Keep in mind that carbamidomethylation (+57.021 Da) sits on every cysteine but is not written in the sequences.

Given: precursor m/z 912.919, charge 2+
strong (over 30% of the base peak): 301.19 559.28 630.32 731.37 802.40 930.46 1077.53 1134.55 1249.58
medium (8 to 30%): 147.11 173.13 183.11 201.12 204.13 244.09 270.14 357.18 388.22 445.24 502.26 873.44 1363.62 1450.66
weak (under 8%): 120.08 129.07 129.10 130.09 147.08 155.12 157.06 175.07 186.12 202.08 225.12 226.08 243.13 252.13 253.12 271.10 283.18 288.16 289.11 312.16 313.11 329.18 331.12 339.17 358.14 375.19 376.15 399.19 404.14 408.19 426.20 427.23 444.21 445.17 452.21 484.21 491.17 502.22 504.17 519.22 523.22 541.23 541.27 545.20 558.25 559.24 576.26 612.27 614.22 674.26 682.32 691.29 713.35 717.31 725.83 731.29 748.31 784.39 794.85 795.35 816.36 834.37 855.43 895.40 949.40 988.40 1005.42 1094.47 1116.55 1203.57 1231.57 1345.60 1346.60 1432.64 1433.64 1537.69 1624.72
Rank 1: LSSSSNN[Deamidated]GFGAATAGGGSPGK (99%)
Elemental formula: C74H117N23O31
Monoisotopic mass: 1823.8286 Da
Measured neutral mass: 1823.823 Da
Peak identities:
  120.08 imm. F
  129.07 internal-GA
  129.10 y1-H2O
  130.09 y1-NH3
  147.08 internal-SS-CO
  147.11 y1
  157.06 internal-SS-H2O
  173.13 a2
  175.07 internal-SS
  183.11 b2-H2O
  186.12 y2-H2O
  201.12 b2
  202.08 internal-SN
  204.13 y2
  270.14 b3-H2O
  271.10 internal-SSN-H2O
  283.18 y3-H2O
  288.16 b3
  289.11 internal-SSN
  301.19 y3
  357.18 b4-H2O
  375.19 b4
  376.15 internal-SSSN
  388.22 y4
  404.14 internal-SSNN[Deamidated]
  427.23 y5-H2O
  444.21 b5-H2O
  445.24 y5
  502.26 y6
  541.27 y7-H2O
  558.25 b6-H2O
  559.24 b6-NH3
  559.28 y7
  576.26 b6
  630.32 y8
  674.26 b7-NH3
  682.32 y16^2+
  691.29 b7
  713.35 y9-H2O
  717.31 y17-NH3^2+
  725.83 y17^2+
  731.29 b8-NH3
  731.37 y9
  748.31 b8
  784.39 y10-H2O
  802.40 y10
  855.43 y11-H2O
  873.44 y11
  930.46 y12
  1005.42 b11-H2O
  1077.53 y13
  1094.47 b12
  1116.55 y14-H2O
  1134.55 y14
  1231.57 y15-H2O
  1249.58 y15
  1345.60 y16-H2O
  1346.60 y16-NH3
  1363.62 y16
  1432.64 y17-H2O
  1433.64 y17-NH3
  1450.66 y17
  1537.69 y18
  1624.72 y19

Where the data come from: Enzymatic digestion was performed using trypsin. Which instrument? Q Exactive HF.